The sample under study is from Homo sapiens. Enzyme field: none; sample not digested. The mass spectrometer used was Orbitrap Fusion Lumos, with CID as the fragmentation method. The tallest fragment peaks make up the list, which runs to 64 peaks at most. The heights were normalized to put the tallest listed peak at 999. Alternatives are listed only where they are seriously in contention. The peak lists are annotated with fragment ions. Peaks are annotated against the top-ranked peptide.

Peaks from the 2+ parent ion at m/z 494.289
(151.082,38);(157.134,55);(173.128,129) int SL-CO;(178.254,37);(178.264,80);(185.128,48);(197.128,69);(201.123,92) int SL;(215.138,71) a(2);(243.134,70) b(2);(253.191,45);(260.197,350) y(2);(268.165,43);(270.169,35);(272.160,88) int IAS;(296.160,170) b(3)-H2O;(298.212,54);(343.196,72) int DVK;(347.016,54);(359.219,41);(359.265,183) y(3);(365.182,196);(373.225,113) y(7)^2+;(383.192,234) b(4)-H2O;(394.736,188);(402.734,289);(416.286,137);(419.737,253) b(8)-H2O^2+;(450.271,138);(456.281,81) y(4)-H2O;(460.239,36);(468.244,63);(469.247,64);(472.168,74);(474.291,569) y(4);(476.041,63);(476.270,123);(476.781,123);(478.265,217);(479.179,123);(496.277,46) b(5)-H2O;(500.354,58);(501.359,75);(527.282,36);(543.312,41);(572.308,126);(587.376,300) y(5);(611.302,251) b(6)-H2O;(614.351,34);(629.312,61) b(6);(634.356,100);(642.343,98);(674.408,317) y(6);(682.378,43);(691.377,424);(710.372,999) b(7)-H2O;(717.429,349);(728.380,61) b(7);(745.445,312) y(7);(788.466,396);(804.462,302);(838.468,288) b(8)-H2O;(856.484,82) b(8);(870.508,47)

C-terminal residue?
Leucine or isoleucine (L/I)

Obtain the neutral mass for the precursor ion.
986.563 Da, where the mass equals 2 times (m/z − 1.00728).

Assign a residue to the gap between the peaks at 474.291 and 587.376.
Peak-to-peak difference 113.085; matches leucine or isoleucine (L/I), residue mass 113.084.

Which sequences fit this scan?
EIASLDVKI (prob. 0.99)
Another precursor seems to contribute: ALIGFPSVGK (2+, m/z 494.80): 185.128 [b(2)], 298.212 [b(3)], 634.356 [y(6)], 691.377 [y(7)], 804.462 [y(8)]